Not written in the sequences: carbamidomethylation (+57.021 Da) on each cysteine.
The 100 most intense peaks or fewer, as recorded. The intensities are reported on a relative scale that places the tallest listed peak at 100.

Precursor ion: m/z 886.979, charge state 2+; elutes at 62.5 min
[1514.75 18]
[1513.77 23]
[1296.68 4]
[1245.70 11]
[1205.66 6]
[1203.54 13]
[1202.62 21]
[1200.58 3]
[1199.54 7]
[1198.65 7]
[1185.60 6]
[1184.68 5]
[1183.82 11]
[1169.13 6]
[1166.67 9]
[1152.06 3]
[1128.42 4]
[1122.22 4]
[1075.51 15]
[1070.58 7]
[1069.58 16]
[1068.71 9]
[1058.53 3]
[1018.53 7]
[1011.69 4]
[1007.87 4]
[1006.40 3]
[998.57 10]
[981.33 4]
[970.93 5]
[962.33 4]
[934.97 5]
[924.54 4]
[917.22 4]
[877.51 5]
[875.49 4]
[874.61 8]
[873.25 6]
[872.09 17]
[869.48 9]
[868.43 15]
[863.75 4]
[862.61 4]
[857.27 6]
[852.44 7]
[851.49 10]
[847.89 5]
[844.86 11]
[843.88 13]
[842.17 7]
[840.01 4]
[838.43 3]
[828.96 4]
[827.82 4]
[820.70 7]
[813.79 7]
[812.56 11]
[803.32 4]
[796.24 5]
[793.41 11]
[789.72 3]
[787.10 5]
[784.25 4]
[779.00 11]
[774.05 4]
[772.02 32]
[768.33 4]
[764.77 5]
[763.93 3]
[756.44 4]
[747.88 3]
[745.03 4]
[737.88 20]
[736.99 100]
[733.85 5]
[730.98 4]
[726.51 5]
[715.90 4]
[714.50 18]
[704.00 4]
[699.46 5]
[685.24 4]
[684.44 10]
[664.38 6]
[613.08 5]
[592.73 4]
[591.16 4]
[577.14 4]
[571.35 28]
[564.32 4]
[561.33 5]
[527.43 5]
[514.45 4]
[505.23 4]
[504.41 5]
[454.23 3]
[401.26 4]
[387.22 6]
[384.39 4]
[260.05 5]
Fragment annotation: 571.35: y5; 684.44: y6; 812.56: y7; 998.57: y9; 1069.58: y10; 1183.82: y11; 1296.68: y12; 714.50: y13(2+); 772.02: y14(2+); 1202.62: b11; 1513.77: b14; 924.54: y8-NH3; 1166.67: y11-NH3; 1185.60: b11-NH3; 1070.58: y10+i; 1203.54: b11+i; 1514.75: b14+i
First choice: MVDMLNAGEKLPVDLK - 0.98
Modifications: none; Chemical formula: C77H133N19O24S2; Share of listed intensity explained: 29%; Backbone bonds with an ion: 10 of 15

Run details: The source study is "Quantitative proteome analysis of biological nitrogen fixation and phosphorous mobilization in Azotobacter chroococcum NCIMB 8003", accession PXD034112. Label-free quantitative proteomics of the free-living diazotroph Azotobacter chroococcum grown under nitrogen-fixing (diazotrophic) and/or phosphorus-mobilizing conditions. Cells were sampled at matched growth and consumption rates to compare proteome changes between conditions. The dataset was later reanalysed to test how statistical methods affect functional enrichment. The sample: organism: Azotobacter chroococcum; strain: NCIMB 8003; material: cells. Proteolysis: trypsin. These are CID spectra acquired on Orbitrap Fusion. Fragment masses are of low resolution, good to about 0.5 m/z.